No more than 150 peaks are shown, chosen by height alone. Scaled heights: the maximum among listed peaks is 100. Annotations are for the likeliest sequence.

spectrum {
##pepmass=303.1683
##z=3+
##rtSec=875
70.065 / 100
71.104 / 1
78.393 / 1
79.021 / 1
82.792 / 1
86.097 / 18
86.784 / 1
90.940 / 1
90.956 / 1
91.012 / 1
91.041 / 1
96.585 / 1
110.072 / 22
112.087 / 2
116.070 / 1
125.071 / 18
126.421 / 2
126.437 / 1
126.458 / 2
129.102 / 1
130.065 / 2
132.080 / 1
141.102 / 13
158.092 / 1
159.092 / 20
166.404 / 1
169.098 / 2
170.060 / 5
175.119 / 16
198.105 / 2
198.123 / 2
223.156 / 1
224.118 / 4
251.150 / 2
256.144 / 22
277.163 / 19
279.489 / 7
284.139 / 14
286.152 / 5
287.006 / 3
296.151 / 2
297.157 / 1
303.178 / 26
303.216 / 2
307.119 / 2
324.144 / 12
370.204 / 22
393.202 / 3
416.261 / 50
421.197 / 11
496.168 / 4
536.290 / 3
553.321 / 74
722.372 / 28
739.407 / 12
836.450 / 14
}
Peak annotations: 175.119 y1; 416.261 y3; 553.321 y4; 277.163 y4(2+); 739.407 y5; 370.204 y5(2+); 836.450 y6; 279.489 y6(3+); 169.098 b2; 158.092 y1-17; 286.152 y2-17; 536.290 y4-17; 722.372 y5-17; 141.102 a2; 223.156 internal-HL-28; 251.150 internal-HL; 256.144 internal-PW-28; 284.139 internal-PW; 296.151 internal-WH-28; 324.144 internal-WH; 421.197 internal-PWH; 70.065 imm. P; 86.097 imm. L/I; 110.072 imm. H; 112.087 imm. R-17; 159.092 imm. W
Sequence: APWHLQR - confident, 99%
Modified residues: none
Formula: C42H62N14O9
Theoretical neutral mass: 906.4824 Da
Backbone bonds with an ion: 5 of 6
Source protein: NADH:flavin oxidoreductase/NADH oxidase N-terminal domain-containing protein (SMACR_05194, A0A8S8ZVW4)
Location: 28-34
Protein's organism: Sordaria macrospora
Order taken from the database: L5-Q6

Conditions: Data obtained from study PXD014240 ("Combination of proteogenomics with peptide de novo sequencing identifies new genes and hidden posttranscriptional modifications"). Species: Sordaria macrospora. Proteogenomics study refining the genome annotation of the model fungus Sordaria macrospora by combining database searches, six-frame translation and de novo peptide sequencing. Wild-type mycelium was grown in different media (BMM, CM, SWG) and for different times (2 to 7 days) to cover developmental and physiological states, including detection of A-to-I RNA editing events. Recorded for this sample: strain: R19027 (wild type); genotype: wild type; genome: PRJNA391581; material: mycelium; time: 7 days; medium: BMM liquid medium; method: trypsin digestion, pH 8. Digestion protease: trypsin.